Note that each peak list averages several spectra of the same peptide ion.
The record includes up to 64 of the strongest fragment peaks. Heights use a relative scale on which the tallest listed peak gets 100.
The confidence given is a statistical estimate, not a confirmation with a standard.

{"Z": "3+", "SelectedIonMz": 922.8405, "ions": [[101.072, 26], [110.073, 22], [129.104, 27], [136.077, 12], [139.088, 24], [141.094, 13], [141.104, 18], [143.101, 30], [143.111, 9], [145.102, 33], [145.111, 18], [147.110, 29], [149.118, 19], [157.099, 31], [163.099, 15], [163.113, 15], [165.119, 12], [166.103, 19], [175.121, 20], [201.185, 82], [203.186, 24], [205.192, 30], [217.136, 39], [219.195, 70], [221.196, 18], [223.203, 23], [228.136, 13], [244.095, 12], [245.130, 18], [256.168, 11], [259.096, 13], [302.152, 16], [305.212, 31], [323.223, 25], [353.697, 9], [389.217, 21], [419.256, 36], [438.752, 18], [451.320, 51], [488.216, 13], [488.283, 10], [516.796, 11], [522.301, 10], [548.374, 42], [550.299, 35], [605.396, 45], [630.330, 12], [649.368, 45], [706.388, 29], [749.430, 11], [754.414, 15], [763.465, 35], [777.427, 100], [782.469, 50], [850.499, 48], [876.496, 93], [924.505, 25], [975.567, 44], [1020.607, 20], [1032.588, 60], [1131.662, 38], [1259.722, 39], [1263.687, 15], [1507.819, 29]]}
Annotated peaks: {"y1": 451.320, "y2": 548.374, "y3": 605.396, "y5": 763.465, "y6": 850.499, "y8": 1020.607, "y11": 1263.687, "y13": 1507.819, "y13(2+)": 754.414, "b1": 419.256, "b2": 550.299, "b3": 649.368, "b4": 706.388, "b5": 777.427, "b6": 876.496, "b7": 975.567, "b8": 1032.588, "b9": 1131.662, "b10": 1259.722, "a2": 522.301, "a5": 749.430, "internal-VG-CO": 129.104, "internal-VG": 157.099, "internal-PF-CO": 217.136, "internal-VQ": 228.136, "internal-GGE": 244.095, "internal-PF": 245.130, "internal-VVG": 256.168, "internal-PFG": 302.152, "internal-PFGGE": 488.216, "immonium Q": 101.072, "tag ion": 305.212}
Peptide: [iTRAQ8plex]-NMVGAVVGVQPFGGEGLSGTGPK[iTRAQ8plex] [0.99]
Formula: C108[13C]14H200N32[15N]2O36S | Theoretical neutral mass: 2765.4996 Da | Intensity explained: 59% | Source protein: Bifunctional protein PutA (putA, P09546) | Protein positions: 1077-1099 | Organism: Escherichia coli | Order not fixed by the main ion series: P11-F12, G13-E15, G16-L17, G19-T20

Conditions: Sample species: Escherichia coli. Spectra were acquired by HCD fragmentation.